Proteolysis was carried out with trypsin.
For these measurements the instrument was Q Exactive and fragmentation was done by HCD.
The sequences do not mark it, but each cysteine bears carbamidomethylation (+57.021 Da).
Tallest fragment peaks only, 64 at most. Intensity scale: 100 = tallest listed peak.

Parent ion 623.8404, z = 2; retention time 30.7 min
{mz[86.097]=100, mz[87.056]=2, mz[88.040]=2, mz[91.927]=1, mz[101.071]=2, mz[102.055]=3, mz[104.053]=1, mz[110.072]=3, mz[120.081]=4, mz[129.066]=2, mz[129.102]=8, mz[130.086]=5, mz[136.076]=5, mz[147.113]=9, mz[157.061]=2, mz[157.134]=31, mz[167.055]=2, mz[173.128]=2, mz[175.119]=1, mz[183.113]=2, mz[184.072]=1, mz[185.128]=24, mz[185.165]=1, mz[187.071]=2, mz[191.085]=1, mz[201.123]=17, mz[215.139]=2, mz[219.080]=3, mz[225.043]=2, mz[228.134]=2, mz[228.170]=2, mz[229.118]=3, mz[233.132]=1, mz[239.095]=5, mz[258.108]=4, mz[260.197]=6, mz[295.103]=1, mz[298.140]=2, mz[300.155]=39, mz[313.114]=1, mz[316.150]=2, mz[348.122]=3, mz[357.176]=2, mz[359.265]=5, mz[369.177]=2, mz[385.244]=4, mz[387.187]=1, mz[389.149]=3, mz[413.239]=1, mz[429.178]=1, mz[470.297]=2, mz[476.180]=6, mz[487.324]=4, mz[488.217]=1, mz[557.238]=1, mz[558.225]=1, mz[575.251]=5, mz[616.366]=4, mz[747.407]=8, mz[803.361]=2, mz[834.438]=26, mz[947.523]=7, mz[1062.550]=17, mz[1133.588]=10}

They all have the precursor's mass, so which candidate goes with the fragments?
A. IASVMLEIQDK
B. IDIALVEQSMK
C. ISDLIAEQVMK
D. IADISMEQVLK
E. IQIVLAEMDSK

The peptide is IADISMEQVLK (D).

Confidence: confident, 99%
Fragment ions:
mz,ion
147.113,y1
260.197,y2
359.265,y3
487.324,y4
616.366,y5
747.407,y6
834.438,y7
947.523,y8
1062.550,y9
1133.588,y10
185.128,b2
300.155,b3
413.239,b4
129.102,y1-H2O
130.086,y1-NH3
470.297,y4-NH3
157.134,a2
385.244,a4
173.128,internal-IS-CO
183.113,internal-IS-H2O
187.071,internal-AD
191.085,internal-SM-CO
201.123,internal-IS
219.080,internal-SM
228.134,internal-QV
229.118,internal-DI
258.108,internal-EQ
298.140,internal-DIS-H2O
316.150,internal-DIS
348.122,internal-SME
357.176,internal-EQV
387.187,internal-ADIS
389.149,internal-MEQ
476.180,internal-SMEQ
488.217,internal-MEQV
86.097,imm(L/I)
88.040,imm(D)
101.071,imm(Q)
102.055,imm(E)
104.053,imm(M)